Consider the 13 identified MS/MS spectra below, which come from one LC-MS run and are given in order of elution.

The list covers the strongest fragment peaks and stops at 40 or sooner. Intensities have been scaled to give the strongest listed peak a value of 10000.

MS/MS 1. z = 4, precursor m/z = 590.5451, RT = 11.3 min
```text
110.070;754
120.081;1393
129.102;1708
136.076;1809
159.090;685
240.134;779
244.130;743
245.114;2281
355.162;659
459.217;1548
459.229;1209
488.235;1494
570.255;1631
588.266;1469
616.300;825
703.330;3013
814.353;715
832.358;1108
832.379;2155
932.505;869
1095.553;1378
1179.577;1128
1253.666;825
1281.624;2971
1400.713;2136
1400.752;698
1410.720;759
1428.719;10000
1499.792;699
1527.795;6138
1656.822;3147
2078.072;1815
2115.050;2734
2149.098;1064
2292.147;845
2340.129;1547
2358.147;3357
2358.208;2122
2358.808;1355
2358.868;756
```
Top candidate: KGSGSKHLHYWFVESQKDPE - probable
Calculated monoisotopic mass: 2358.1393 Da
Precursor mass error: +5.1 ppm
Matched intensity: 66%
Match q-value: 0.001
Taxon: Homo sapiens
Labelled peaks: 1428.719: b12; 1527.795: b13; 1656.822: b14; 703.330: y6; 1281.624: b11; 2115.050: b18; 245.114: y2; 1400.713: a12; 136.076: immonium Y; 459.217: int. SQKD; 488.235: y4; 120.081: immonium F; 1095.553: b10; 832.358: y7; 932.505: b9; 616.300: y5; 1253.666: a11; 1410.720: b12-H2O; 110.070: immonium H; 244.130: int. KD; 814.353: y7-H2O; 1499.792: a13; 159.090: immonium W

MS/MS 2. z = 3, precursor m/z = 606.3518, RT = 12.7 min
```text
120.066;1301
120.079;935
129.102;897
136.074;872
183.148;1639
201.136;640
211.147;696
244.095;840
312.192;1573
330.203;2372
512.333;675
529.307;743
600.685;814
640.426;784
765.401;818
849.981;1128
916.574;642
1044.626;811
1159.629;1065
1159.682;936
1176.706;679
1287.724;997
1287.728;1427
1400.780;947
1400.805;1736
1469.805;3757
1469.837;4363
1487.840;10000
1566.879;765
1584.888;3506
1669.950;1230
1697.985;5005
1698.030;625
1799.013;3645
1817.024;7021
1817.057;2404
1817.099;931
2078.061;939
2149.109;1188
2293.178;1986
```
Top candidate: RQKVKYLQDQLSPLT - confident
Calculated monoisotopic mass: 1816.0207 Da
Precursor mass error: +7.1 ppm
Matched intensity: 62%
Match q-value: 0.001
Taxon: Homo sapiens
Labelled peaks: 1487.840: b12; 1817.024: p; 1697.985: b14; 1469.837: b12-H2O; 1584.888: b13; 330.203: y3; 1400.805: b11; 183.148: int. PL-CO; 312.192: y3-H2O; 120.066: y1; 1287.724: b10; 136.074: immonium Y; 244.095: int. QD; 1044.626: b8; 640.426: b5; 1566.879: b13-H2O; 211.147: int. PL; 512.333: b4; 916.574: b7

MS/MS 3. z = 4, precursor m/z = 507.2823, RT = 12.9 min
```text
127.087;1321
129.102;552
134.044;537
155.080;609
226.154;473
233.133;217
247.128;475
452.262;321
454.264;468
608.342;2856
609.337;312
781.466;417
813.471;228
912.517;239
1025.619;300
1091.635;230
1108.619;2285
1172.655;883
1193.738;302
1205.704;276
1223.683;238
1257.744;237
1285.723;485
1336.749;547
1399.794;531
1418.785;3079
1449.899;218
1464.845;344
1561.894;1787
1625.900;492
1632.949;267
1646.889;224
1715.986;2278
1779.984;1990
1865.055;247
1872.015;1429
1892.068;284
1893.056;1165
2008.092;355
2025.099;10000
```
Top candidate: GPPKLDIRKEEKQIM(ox)ID - probable
Calculated monoisotopic mass: 2025.0929 Da
Precursor mass error: +3.6 ppm
Matched intensity: 44%
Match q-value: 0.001
Taxon: Homo sapiens
Labelled peaks: 1418.785: y11; 608.342: b6; 1715.986: b15-CH4SO; 1779.984: b15; 1872.015: y15; 127.087: a2; 1893.056: b16; 155.080: b2; 134.044: y1; 247.128: y2; 454.264: int. PKLD; 609.337: b6 isotope; 1632.949: b14; 1865.055: a16; 1646.889: y13

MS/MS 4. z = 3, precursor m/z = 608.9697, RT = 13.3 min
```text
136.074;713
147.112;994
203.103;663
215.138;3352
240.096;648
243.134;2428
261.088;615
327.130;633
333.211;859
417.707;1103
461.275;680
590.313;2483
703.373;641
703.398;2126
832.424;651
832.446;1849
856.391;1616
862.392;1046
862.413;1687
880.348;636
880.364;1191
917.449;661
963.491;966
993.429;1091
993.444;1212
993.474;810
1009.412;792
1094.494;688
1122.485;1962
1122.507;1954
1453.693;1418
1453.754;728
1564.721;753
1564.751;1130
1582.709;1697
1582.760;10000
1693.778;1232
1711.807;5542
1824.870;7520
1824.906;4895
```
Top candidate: LEENRGYMEIEQSVK - confident
Calculated monoisotopic mass: 1823.8724 Da
Precursor mass error: +8.2 ppm
Matched intensity: 71%
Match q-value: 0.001
Taxon: Homo sapiens
Labelled peaks: 1582.760: y13; 1824.870: p; 1711.807: y14; 215.138: a2; 590.313: y5; 243.134: b2; 703.398: y6; 1122.485: b9; 832.446: y7; 862.413: b7; 856.391: y14++; 1453.693: y12; 1693.778: y14-H2O; 993.444: b8; 1564.751: y13-H2O; 147.112: y1; 963.491: y8; 333.211: y3; 136.074: immonium Y; 1094.494: a9; 461.275: y4; 261.088: int. ME

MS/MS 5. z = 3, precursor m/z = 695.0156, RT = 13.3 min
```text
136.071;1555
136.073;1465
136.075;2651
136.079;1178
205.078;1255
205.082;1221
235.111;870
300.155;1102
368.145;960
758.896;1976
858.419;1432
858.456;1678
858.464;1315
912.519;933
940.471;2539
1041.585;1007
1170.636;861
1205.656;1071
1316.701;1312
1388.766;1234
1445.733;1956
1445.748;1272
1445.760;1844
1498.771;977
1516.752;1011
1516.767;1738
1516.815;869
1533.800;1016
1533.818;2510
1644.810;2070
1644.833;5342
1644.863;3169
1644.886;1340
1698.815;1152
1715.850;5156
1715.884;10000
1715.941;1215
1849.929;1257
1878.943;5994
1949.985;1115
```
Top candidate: ADLASKRAVEFQEAQAYAD - confident
Calculated monoisotopic mass: 2082.0018 Da
Precursor mass error: +11.1 ppm
Matched intensity: 58%
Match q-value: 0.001
Taxon: Homo sapiens
Labelled peaks: 1715.884: b16; 1878.943: b17; 1644.833: b15; 136.075: immonium Y; 940.471: y17-NH3++; 758.896: b14++; 1445.733: b13; 1516.767: b14; 858.456: b16++; 1316.701: b12; 205.082: y2; 1698.815: b16-NH3; 1949.985: b18; 300.155: b3; 1041.585: b10; 1498.771: b14-H2O; 368.145: y3; 912.519: b9; 235.111: int. AY; 1170.636: b11-H2O

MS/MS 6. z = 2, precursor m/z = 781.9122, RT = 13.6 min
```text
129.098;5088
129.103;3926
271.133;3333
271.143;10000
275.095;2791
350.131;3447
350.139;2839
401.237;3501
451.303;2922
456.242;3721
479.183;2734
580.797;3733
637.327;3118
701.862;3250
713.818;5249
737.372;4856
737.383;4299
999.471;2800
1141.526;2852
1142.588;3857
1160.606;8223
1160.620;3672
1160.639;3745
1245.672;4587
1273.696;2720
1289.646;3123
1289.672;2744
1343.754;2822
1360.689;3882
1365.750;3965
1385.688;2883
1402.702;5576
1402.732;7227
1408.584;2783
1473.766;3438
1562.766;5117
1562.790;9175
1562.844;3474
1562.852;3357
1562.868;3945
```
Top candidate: KPTEKNLYADIEAA - probable
Calculated monoisotopic mass: 1561.7988 Da
Precursor mass error: +7.1 ppm
Matched intensity: 39%
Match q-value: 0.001
Taxon: Homo sapiens
Labelled peaks: 1562.790: p; 1160.606: b10; 1402.732: b12; 1245.672: a11; 737.383: b13++; 1142.588: b10-H2O; 580.797: b10++; 456.242: b4; 350.131: int. YAD; 1473.766: b13; 701.862: b12++; 637.327: b11++; 1385.688: b12-NH3; 1273.696: b11

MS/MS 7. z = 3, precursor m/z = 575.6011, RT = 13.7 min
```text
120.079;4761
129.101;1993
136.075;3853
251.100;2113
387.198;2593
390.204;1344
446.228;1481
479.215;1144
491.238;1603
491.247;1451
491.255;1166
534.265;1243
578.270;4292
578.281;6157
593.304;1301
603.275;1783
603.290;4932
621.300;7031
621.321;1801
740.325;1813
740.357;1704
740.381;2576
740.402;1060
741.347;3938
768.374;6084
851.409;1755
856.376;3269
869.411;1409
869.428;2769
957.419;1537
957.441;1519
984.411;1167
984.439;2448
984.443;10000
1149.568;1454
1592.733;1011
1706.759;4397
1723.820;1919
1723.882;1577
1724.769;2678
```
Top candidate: RTEFSFTDYSTKEN - confident
Calculated monoisotopic mass: 1723.7689 Da
Precursor mass error: +7.3 ppm
Matched intensity: 68%
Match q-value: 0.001
Taxon: Homo sapiens
Labelled peaks: 984.443: b8; 621.300: b5; 578.281: y5; 768.374: b6; 603.290: b5-H2O; 120.079: immonium F; 741.347: y6; 136.075: immonium Y; 856.376: y7; 1724.769: p; 387.198: b3; 740.381: a6; 251.100: int. YS; 851.409: b7-H2O; 957.419: y8; 446.228: int. STKE; 491.247: y4; 869.411: b7; 390.204: y3; 593.304: a5; 534.265: b4; 479.215: y8++; 1592.733: b13

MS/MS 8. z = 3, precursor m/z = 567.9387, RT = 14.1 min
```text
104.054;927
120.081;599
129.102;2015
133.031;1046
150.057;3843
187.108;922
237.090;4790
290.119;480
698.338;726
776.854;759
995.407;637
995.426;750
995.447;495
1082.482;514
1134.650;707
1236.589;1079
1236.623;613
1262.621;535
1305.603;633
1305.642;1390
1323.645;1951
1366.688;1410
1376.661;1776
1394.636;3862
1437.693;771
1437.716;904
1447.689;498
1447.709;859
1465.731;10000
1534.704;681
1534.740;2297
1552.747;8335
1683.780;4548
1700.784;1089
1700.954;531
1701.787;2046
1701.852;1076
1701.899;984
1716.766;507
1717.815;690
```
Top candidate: LKENERFFGDSAASM - probable
Calculated monoisotopic mass: 1700.7828 Da
Precursor mass error: +6.7 ppm
Matched intensity: 66%
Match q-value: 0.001
Taxon: Homo sapiens
Labelled peaks: 1465.731: b13; 1552.747: b14; 237.090: y2; 1394.636: b12; 150.057: y1; 1534.740: b14-H2O; 1701.787: p; 1323.645: b11; 1376.661: b12-H2O; 1236.589: b10; 104.054: immonium M; 1437.716: a13; 776.854: b14++; 1305.603: b11-H2O; 120.081: immonium F; 1447.689: b13-H2O; 290.119: y3-H2O

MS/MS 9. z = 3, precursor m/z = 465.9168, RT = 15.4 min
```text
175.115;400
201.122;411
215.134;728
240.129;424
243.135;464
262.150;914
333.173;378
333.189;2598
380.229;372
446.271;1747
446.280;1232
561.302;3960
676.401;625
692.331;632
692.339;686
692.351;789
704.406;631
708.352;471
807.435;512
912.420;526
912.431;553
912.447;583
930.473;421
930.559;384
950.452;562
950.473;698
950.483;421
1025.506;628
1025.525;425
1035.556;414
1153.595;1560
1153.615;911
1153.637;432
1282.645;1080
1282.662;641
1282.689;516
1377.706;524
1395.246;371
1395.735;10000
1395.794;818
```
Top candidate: LEKLGYMDLASR - confident
Calculated monoisotopic mass: 1394.7228 Da
Precursor mass error: +4.1 ppm
Matched intensity: 67%
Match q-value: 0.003
Taxon: Homo sapiens
Labelled peaks: 1395.735: p; 561.302: y5; 333.189: y3; 446.271: y4; 1153.595: y10; 1282.645: y11; 262.150: y2; 215.134: a2; 950.473: b8; 692.339: y6; 704.406: b6; 1025.506: y9; 676.401: a6; 912.420: y8; 243.135: b2; 175.115: y1

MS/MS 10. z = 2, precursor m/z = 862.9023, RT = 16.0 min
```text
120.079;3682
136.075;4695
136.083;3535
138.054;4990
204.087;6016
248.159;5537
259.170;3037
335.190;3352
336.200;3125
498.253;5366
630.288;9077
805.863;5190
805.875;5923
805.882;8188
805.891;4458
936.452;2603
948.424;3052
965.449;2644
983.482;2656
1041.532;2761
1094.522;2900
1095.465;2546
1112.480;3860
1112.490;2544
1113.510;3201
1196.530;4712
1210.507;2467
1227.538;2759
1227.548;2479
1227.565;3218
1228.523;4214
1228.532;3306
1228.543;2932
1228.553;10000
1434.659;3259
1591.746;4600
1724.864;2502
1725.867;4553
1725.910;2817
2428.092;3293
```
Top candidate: DQRTEFSFTDYSTK - probable
Calculated monoisotopic mass: 1723.7689 Da
Precursor mass error: +12.2 ppm
Matched intensity: 29%
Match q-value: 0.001
Taxon: Homo sapiens
Labelled peaks: 630.288: b5; 248.159: y2; 498.253: y4; 136.075: immonium Y; 1591.746: y13-H2O; 120.079: immonium F; 335.190: y3; 1113.510: b9 isotope; 948.424: y8; 1112.490: b9; 1210.507: b10-NH3

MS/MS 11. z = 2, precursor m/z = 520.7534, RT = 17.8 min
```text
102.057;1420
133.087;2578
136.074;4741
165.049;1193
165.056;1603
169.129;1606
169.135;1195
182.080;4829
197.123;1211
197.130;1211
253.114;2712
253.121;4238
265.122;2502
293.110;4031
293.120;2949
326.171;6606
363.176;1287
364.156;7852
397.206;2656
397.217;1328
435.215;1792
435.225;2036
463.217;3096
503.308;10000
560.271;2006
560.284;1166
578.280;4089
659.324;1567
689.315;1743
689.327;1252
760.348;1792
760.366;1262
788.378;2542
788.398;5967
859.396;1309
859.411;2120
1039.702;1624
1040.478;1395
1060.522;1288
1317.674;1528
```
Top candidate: YEAVPVEAY - confident
Calculated monoisotopic mass: 1039.4862 Da
Precursor mass error: +5.8 ppm
Matched intensity: 56%
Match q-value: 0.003
Taxon: Homo sapiens
Labelled peaks: 364.156: b3; 326.171: int. PVE; 182.080: y1; 136.074: immonium Y; 253.121: y2; 578.280: y5; 293.110: b2; 463.217: b4; 397.206: int. EAVP; 788.378: b7; 265.122: a2; 859.411: b8; 435.225: a4; 560.271: b5; 659.324: b6; 102.057: immonium E; 1040.478: p; 197.130: int. VP; 169.135: int. VP-CO

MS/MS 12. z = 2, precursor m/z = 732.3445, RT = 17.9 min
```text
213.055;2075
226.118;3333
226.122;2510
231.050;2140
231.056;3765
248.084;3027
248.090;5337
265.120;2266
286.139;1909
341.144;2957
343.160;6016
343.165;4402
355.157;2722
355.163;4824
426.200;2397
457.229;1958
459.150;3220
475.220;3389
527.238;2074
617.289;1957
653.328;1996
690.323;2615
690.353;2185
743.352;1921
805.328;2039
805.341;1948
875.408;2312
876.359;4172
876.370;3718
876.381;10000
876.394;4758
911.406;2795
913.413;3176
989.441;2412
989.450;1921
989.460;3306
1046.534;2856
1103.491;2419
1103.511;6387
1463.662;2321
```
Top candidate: APQETYADIGGLDN - confident
Calculated monoisotopic mass: 1462.6576 Da
Precursor mass error: +11.5 ppm
Matched intensity: 36%
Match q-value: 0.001
Taxon: Homo sapiens
Labelled peaks: 343.160: y3-H2O; 248.090: y2; 355.163: int. PQE; 231.056: y2-NH3; 876.370: b8; 475.220: y5; 989.460: b9; 690.323: b6; 1103.491: b11; 426.200: b4; 1463.662: p; 527.238: b5; 743.352: b7-H2O; 286.139: int. DIG

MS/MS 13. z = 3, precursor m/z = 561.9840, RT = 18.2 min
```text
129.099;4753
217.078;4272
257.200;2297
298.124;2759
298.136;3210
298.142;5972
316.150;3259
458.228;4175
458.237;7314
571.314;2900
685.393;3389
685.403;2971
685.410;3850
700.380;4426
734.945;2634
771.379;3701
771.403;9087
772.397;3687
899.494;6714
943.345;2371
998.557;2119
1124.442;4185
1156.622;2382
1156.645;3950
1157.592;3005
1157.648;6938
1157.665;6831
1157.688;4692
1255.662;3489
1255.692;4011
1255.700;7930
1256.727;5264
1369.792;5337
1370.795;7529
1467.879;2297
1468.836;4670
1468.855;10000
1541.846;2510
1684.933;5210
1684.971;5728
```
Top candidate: DTVIVGTVKAELPEGR - confident
Calculated monoisotopic mass: 1682.9203 Da
Precursor mass error: +5.9 ppm
Matched intensity: 34%
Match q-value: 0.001
Taxon: Homo sapiens
Labelled peaks: 771.403: y7; 1255.700: y12; 458.237: y4; 899.494: y8; 298.142: b3-H2O; 700.380: y6; 217.078: b2; 772.397: y7 isotope; 316.150: b3; 571.314: y5; 1156.622: y11; 1467.879: y14; 998.557: y9

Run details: Material from Homo sapiens was analysed. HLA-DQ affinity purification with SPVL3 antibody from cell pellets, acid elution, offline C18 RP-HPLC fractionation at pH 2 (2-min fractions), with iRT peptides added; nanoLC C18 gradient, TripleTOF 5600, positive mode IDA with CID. Experimental condition: run type: fraction series; strain: IHW09061; material: HLA-homozygous B lymphoblastoid cells; medium: RPMI with 15% fetal bovine serum and sodium pyruvate; extract: HLA-DQ-bound peptides (SPVL3 antibody affinity eluate); fraction: RP-HPLC fraction 20. Which protease was used? None; the peptides were measured undigested. The mass spectrometer was TripleTOF 5600.